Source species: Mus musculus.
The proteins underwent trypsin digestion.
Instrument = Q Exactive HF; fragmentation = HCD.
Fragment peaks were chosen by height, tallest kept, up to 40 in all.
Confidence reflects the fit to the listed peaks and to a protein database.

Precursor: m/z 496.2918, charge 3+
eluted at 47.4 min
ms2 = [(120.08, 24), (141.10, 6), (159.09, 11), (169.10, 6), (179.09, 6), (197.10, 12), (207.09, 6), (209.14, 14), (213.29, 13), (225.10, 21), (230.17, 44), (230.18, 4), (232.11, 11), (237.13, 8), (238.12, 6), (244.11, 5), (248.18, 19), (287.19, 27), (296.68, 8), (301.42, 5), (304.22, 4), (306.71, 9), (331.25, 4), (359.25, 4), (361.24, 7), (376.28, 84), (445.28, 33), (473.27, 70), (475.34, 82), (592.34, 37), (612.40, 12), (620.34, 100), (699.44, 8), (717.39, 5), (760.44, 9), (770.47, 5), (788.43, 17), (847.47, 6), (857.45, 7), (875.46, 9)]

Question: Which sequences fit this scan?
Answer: (tmt)-GWFPASHVK(tmt) [99%]

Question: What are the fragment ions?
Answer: immonium F 120.08, internal PA-CO 141.10, immonium W 159.09, internal PA 169.10, internal SH-CO 197.10, internal SH-H2O 207.09, internal HV-CO 209.14, internal SH 225.10, tag ion 230.17, internal HV 237.13, b1 287.19, y3(2+) 306.71, y1-NH3 359.25, y1 376.28, a2 445.28, b2 473.27, y2 475.34, a3 592.34, y3 612.40, b3 620.34, y4 699.44, b4 717.39, a5 760.44, y5 770.47, b5 788.43, a6 847.47, b6-H2O 857.45, b6 875.46

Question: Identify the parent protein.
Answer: Intersectin-2 (Itsn2, Q9Z0R6), residues 1066 to 1074 (shared; other genes: 1).

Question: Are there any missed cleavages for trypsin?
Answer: The peptide contains none.

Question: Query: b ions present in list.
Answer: b1, b2, b3, b4, b5 and b6.

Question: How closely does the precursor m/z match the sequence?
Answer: The theoretical m/z is 496.2905, which gives an error of +2.5 ppm.